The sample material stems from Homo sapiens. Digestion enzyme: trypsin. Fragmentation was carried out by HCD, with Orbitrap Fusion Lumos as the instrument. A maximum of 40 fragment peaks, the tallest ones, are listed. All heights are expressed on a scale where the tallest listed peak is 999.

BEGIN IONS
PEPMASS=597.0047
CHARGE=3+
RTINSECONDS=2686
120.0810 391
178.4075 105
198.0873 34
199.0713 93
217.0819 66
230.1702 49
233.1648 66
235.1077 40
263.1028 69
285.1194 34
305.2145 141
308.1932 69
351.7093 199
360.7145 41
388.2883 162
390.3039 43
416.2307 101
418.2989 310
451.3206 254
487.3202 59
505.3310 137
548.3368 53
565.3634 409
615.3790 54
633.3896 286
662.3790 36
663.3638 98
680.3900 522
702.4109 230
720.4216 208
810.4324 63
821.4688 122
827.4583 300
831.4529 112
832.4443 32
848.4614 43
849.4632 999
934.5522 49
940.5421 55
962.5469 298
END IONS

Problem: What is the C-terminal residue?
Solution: Lysine (K)

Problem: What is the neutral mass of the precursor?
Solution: 1787.992 Da [(m/z − 1.00728) × 3].

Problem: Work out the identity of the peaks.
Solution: 451.3206 = y1 +K[TMTpro], 565.3634 = y2 +N, 680.3900 = y3 +D, 827.4583 = y4 +F, 940.5421 = y5 +L, 418.2989 = b1 +[TMTpro]-I, 505.3310 = b2 +S, 633.3896 = b3 +Q, 720.4216 = b4 +S, 849.4632 = b5 +E, 962.5469 = b6 +L, 548.3368 = y2-NH3, 662.3790 = y3-H2O, 663.3638 = y3-NH3, 810.4324 = y4-NH3, 487.3202 = b2-H2O, 615.3790 = b3-H2O, 702.4109 = b4-H2O, 831.4529 = b5-H2O, 832.4443 = b5-NH3, 390.3039 = a1, 821.4688 = a5, 934.5522 = a6, 199.0713 = internal SE-H2O, 217.0819 = internal SE, 235.1077 = internal FD-CO, 263.1028 = internal FD, 120.0810 = imm(F), 305.2145 = whole tag

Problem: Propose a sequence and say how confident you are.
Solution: [TMTpro]-ISQSELFDNK[TMTpro] (99%)

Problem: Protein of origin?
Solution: Disks large-associated protein 5 (DLGAP5, Q15398), residues 786 to 795.

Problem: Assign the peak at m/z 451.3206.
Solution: What appears at m/z 451.3206 is y1, namely the last residue (K), charge 1+.

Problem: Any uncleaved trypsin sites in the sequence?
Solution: None.